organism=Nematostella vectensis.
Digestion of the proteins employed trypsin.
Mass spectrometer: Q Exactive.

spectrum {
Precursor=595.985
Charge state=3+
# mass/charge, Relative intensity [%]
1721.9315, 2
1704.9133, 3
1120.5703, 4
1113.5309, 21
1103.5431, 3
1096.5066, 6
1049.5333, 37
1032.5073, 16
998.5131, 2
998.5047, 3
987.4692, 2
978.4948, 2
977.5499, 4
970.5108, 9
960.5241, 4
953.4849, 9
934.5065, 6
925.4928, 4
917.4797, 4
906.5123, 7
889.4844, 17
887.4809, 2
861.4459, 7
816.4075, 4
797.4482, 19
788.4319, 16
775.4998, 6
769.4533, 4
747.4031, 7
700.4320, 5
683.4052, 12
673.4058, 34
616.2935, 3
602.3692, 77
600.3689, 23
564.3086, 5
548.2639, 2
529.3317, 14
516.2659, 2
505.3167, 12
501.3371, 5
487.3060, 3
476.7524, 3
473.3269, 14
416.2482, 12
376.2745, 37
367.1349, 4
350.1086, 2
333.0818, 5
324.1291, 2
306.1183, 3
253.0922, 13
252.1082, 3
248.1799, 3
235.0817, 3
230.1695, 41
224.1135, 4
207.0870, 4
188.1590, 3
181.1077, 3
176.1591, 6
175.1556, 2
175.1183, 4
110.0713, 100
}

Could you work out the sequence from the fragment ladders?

Charge 3+ and m/z 595.985 put the neutral mass of the precursor at 1784.933 Da.

y series, C-terminal residue first, counted from water plus a proton (19.018):
y1 376.2745: +357.2567 = K(+229.16)
y2 505.3167: +129.0422 = E
y3 602.3692: +97.0525 = P
y4 673.4058: +71.0366 = A
y5 788.4319: +115.0261 = D
y6 925.4928: +137.0609 = H
Delta mass, final y ion to intact peptide (MH+): 860.45 = an open gap

We read the b series from the N-terminus, starting from a proton (1.007):
b1 416.2482: +415.2409 = W with the terminal +229.16
b2 529.3317: +113.0835 = L/I
b3 600.3689: +71.0372 = A
b4 747.4031: +147.0342 = M(+15.99)
b5 861.4459: +114.0428 = N
b6 998.5047: +137.0588 = H
b7 1113.5309: +115.0262 = D

This spectrum was matched to [TMT6plex]-WLAM[Oxidation]NHDAPEK[TMT6plex], which has a computed mass of 1784.929 Da. Telling L from I takes more than these masses.

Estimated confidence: 99%
Explained peaks: [(376.27, "y_1+"), (505.32, "y_2+"), (602.37, "y_3+"), (673.41, "y_4+"), (788.43, "y_5+"), (925.49, "y_6+"), (416.25, "b_1+"), (529.33, "b_2+"), (600.37, "b_3+"), (747.40, "b_4+"), (861.45, "b_5+"), (998.50, "b_6+"), (1113.53, "b_7+"), (487.31, "y_2-H2O+"), (683.41, "b_4-CH4SO+"), (797.45, "b_5-CH4SO+"), (934.51, "b_6-CH4SO+"), (1049.53, "b_7-CH4SO+"), (1096.51, "b_7-NH3+"), (548.26, "b_7-H2O++"), (1120.57, "b_8-CH4SO+"), (501.34, "a_2+"), (970.51, "a_6+"), (224.11, "int NH-CO"), (252.11, "int NH"), (253.09, "int HD"), (324.13, "int HDA"), (367.13, "int NHD"), (110.07, "Imm-H"), (230.17, "whole tag")]